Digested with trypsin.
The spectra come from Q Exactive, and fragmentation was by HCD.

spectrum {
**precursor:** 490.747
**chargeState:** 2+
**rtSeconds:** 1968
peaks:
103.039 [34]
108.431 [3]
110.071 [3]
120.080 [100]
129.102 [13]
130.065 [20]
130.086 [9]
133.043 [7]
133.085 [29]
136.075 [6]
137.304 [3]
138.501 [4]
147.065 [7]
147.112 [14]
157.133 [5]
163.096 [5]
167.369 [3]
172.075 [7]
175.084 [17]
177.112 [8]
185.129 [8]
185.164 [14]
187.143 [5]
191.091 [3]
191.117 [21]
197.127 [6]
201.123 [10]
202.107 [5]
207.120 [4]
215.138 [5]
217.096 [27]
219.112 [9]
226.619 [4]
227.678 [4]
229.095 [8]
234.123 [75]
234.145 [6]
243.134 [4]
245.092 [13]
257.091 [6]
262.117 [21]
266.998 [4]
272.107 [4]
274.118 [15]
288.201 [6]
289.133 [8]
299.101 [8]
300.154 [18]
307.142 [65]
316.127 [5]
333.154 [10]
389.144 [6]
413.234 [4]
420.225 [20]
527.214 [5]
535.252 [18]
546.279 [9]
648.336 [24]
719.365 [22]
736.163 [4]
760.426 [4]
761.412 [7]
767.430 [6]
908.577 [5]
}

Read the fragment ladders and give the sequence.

The precursor, m/z 490.747 with charge state 2+, has neutral mass 979.479 Da.

y series, C-terminal end first, starting from the mass of water plus a proton (19.018):
y1 147.112: +128.094 = K
y2 307.142: +160.030 = C(+57.02)
y3 420.225: +113.083 = L/I
y4 535.252: +115.027 = D
y5 648.336: +113.084 = L/I
y6 719.365: +71.029 = A
The whole peptide (MH+) lies 261.12 above the last y ion, matching possibly F + N (order not shown)

b series, read from the N-terminus, starting from a proton (1.007):
b2 262.117: +261.110 = possibly F + N (order not shown)
b3 333.154: +71.037 = A

Partial sequence: [261.110 Da]ALDLC[Carbamidomethyl]K. Each L may be isoleucine.

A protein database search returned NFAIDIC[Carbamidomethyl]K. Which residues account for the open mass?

The gap of 261.110 is NF, calculated 261.111.
Total: 979.480 Da calculated, 979.479 Da from the precursor.

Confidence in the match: 99%
Ion assignments: 120.080 = immonium F; 234.123 = a2; 307.142 = y2; 648.336 = y5; 719.365 = y6; 262.117 = b2; 191.117 = internal-FA-CO; 420.225 = y3; 300.154 = internal-AID; 535.252 = y4; 274.118 = internal-IC[Carbamidomethyl]; 147.112 = y1; 129.102 = y1-H2O; 245.092 = b2-NH3; 333.154 = b3; 219.112 = internal-FA; 130.086 = y1-NH3; 185.129 = internal-AI; 289.133 = y2-H2O; 133.043 = immonium C(cam); 389.144 = internal-DIC[Carbamidomethyl]; 316.127 = b3-NH3; 157.133 = internal-AI-CO; 413.234 = internal-AIDI